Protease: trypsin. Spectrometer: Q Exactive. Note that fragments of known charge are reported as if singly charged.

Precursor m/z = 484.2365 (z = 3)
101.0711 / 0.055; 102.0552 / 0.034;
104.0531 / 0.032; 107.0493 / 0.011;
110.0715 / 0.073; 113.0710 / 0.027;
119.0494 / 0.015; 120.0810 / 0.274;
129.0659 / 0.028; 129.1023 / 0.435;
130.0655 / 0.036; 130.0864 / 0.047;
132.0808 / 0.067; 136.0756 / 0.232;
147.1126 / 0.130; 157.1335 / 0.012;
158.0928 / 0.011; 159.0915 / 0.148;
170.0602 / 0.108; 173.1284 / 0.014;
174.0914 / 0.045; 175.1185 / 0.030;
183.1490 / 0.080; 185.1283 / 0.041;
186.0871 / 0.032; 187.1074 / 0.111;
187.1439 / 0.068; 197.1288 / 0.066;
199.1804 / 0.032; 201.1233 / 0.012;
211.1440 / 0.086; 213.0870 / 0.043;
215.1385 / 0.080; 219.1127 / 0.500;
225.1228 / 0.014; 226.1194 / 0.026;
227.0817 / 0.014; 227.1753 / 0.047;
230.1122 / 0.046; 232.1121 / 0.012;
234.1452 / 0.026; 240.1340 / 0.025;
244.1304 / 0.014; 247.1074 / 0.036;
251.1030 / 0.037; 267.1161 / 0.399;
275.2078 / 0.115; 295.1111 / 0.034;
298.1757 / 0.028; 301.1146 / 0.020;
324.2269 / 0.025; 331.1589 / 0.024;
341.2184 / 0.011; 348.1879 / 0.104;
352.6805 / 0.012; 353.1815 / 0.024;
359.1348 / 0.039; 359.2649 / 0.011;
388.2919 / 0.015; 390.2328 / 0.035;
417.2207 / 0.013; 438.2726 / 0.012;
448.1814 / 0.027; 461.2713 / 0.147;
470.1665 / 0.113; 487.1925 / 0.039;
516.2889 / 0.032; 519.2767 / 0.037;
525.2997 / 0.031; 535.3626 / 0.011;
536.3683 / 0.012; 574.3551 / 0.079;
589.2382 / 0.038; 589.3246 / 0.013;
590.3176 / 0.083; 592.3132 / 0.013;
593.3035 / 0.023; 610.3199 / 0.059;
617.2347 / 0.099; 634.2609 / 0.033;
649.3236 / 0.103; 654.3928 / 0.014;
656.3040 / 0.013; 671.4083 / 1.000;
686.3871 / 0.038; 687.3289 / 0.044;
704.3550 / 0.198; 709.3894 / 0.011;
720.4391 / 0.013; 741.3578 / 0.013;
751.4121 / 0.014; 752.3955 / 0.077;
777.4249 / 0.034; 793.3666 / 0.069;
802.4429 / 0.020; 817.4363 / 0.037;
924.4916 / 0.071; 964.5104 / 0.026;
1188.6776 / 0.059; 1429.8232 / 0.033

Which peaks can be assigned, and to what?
{"imm Q": 101.0711, "imm E": 102.0552, "imm F": 120.0810, "y1-18": 129.1023, "y1-17": 130.0864, "y1": 147.1126, "imm W": 159.0915, "y3-17^2": 187.1074, "y2": 275.2078, "int(GDQ)": 301.1146, "y6^2": 352.6805, "b3": 359.1348, "y3": 390.2328, "int(GDQF)": 448.1814, "b4-17": 470.1665, "b4": 487.1925, "y4": 519.2767, "y5": 590.3176, "b5-17": 617.2347, "b5": 634.2609, "y6-17": 687.3289, "y6": 704.3550, "y7": 817.4363, "y8": 964.5104}

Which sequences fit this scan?
WGDQFINAEDKK [secure, 99%]

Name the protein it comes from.
Tr-type G domain-containing protein (NEMVEDRAFT_v1g162182, A7RSB9), residues 237 to 248.

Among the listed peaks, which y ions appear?
y1, y2, y3, y4, y5, y6, y7 and y8.

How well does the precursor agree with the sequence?
-0.8 ppm, based on a calculated m/z of 484.2369.